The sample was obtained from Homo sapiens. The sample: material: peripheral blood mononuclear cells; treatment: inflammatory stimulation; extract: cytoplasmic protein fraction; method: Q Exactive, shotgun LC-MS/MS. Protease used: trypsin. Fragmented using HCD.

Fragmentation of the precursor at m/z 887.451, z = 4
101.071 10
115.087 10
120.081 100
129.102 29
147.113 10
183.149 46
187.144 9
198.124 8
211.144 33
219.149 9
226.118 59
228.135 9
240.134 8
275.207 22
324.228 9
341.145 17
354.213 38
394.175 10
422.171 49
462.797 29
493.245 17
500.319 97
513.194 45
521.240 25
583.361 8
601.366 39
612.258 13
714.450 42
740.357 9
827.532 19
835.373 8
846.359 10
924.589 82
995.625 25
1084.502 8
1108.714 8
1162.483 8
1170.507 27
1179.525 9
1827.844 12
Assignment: [-17.0265]-QYFVQWC[+57.0215]ADRNFTKPQDGDVIAPLITPQKK
Assignment confidence: 99%
Modifications: cyclisation to pyroglutamate on the N-terminus and carbamidomethylation on C7
Chemical formula: C162H244N42O46S
Calculated mass: 3545.7766 Da
Explained intensity: 92%
Annotation: [(101.071, "imm(Q)"), (120.081, "imm(F)"), (129.102, "y1-H2O"), (147.113, "y1"), (183.149, "int. PL-CO"), (198.124, "int. PQ-CO"), (211.144, "int. PL"), (226.118, "int. PQ"), (228.135, "int. VQ"), (275.207, "y2"), (324.228, "int. PLI"), (341.145, "int. PQD"), (354.213, "int. KPQ"), (394.175, "a3"), (422.171, "b3"), (462.797, "y8 2+"), (493.245, "a4"), (500.319, "y4"), (513.194, "int. PQDGD"), (521.240, "b4"), (583.361, "y5-H2O"), (601.366, "y5"), (612.258, "int. PQDGDV"), (714.450, "y6"), (827.532, "y7"), (835.373, "b6"), (924.589, "y8"), (995.625, "y9"), (1108.714, "y10"), (1170.507, "b19 2+"), (1827.844, "b14")]